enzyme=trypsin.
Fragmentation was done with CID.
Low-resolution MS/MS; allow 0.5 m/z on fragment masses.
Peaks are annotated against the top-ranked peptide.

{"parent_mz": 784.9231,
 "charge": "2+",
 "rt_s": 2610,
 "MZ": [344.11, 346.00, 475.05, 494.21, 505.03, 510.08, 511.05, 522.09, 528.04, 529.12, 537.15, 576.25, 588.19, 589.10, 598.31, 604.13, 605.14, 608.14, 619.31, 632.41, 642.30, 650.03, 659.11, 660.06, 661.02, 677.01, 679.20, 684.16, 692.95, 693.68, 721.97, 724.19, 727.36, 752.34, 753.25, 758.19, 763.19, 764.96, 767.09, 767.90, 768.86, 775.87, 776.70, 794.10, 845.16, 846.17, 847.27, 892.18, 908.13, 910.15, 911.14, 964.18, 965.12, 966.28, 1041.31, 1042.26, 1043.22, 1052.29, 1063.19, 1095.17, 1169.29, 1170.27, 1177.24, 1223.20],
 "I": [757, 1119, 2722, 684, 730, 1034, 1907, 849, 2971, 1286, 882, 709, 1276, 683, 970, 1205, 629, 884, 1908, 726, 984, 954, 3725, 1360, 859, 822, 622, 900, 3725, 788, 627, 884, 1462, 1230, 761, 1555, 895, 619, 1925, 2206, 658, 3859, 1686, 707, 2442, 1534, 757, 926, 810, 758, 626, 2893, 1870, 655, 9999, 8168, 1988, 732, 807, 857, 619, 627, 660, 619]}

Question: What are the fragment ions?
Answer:
346.00  y4+
475.05  y5+
588.19  y6+
659.11  y7+
758.19  y8+
845.16  y9+
1041.31  y11+
1169.29  y12+
642.30  y13++
692.95  y14++
528.04  b5+
724.19  b7+
910.15  b9+
576.25  y12-H2O++
510.08  b5-H2O+
511.05  b5-NH3+
608.14  b6-NH3+
775.87  p-H2O++
529.12  b5+ isotope
660.06  y7+ isotope
846.17  y9+ isotope
1042.26  y11+ isotope

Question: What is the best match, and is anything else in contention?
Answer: {"ALTNQPVSVAIEGGGR": "high, 99%"}

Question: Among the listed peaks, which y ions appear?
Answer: y4, y5, y6, y7, y8, y9, y11, y12, y13 and y14.

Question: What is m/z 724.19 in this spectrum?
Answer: Peak m/z 724.19 -> b7+: the first 7 residues (ALTNQPV), charge 1+.

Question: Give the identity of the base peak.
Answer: That peak, m/z 1041.31, is y11+: the last 11 residues (PVSVAIEGGGR), charge 1+.

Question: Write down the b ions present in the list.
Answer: b5, b7 and b9.